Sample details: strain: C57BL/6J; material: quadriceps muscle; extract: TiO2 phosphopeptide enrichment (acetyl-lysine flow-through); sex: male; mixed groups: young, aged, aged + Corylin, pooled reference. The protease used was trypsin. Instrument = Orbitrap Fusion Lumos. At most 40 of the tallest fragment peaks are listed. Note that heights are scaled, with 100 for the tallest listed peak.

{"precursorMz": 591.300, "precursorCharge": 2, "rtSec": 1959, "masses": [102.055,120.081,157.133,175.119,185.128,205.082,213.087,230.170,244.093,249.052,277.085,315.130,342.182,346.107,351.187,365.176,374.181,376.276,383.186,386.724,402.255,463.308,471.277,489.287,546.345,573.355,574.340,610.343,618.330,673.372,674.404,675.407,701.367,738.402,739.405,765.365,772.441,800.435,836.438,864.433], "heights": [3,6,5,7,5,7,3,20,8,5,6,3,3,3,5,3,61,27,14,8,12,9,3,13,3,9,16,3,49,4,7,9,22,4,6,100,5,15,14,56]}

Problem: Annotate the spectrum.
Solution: 102.055 (Imm-E) | 157.133 (int(LA-CO)) | 185.128 (int(LA)) | 205.082 (y2) | 230.170 (cleaved tag) | 277.085 (int(EM(+15.99))) | 402.255 (b2) | 471.277 (b3-H2O) | 489.287 (b3) | 618.330 (b4) | 701.367 (b5-CH4SO) | 765.365 (b5) | 800.435 (b6-CH4SO) | 836.438 (a6) | 864.433 (b6)

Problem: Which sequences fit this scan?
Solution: (+229.16)-TASEM(+15.99)VLAD
Confidence: 0.99
Runners-up: none

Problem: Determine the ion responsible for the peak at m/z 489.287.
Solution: m/z 489.287 is identified as b3, representing the first 3 residues (TAS), charge 1+.